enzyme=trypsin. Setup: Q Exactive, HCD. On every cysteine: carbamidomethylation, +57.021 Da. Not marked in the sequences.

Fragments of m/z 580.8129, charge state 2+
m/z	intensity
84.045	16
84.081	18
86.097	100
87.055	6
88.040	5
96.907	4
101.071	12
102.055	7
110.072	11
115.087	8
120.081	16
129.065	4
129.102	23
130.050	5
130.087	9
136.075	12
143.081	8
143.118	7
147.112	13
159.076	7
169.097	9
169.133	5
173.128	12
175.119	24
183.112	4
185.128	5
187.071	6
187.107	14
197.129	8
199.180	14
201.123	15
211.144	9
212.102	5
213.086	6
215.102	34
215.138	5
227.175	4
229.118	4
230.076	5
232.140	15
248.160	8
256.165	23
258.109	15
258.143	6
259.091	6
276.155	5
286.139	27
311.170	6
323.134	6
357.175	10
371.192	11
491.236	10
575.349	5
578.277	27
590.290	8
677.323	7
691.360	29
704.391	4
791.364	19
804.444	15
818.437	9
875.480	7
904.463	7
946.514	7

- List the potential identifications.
  VDAALLSSQEK
Certainty: 99%
Other candidates: nothing close

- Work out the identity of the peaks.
  - Imm-E-H2O, 84.045
- Imm-K-NH3, 84.081
- Imm-L/I, 86.097
- Imm-D, 88.040
- Imm-Q, 101.071
- Imm-E, 102.055
- y_1-H2O, 129.102
- y_1-NH3, 130.087
- y_1, 147.112
- a_2, 187.107
- b_2, 215.102
- int(AAL), 256.165
- int(DAA), 258.109
- a_3, 258.143
- y_2, 276.155
- b_3, 286.139
- b_4, 357.175
- int(DAAL), 371.192
- y_5, 578.277
- y_6, 691.360
- y_7, 804.444
- y_8, 875.480
- y_9, 946.514

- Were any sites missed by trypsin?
  Zero.

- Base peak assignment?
  For m/z 86.097, the assignment is Imm-L/I: the immonium ion of leucine or isoleucine.

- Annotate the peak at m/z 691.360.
  The identity of the m/z 691.360 peak is y_6: the last 6 residues (LSSQEK), charge 1+.

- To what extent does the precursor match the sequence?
  Against the calculated m/z of 580.8115, the error is +2.4 ppm.